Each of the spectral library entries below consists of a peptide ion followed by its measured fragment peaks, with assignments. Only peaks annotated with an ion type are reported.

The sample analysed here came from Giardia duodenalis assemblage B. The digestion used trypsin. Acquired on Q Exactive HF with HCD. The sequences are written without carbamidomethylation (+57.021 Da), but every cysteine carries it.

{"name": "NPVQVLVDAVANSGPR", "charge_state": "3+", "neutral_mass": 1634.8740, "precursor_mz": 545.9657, "peak_list": [[175.119, 0.233, "y1"], [255.145, 0.121, "y2-NH3"], [272.173, 0.084, "y2"], [311.170, 0.113, "b3"], [312.166, 0.078, "y3-NH3"], [325.186, 0.105, "internal PVQ"], [329.192, 0.167, "y3"], [416.219, 0.193, "y4"], [439.231, 0.214, "b4"], [513.241, 0.169, "y5-NH3"], [521.270, 0.112, "b5-NH3"], [530.267, 0.525, "y5"], [538.298, 0.291, "b5"], [584.275, 0.165, "y6-NH3"], [601.305, 1.000, "y6"], [651.384, 0.306, "b6"], [700.375, 0.263, "y7"], [750.453, 0.087, "b7"], [771.408, 0.121, "y8"], [865.478, 0.173, "b8"], [886.434, 0.157, "y9"], [936.513, 0.126, "b9"]]}
Assignment confidence: 99%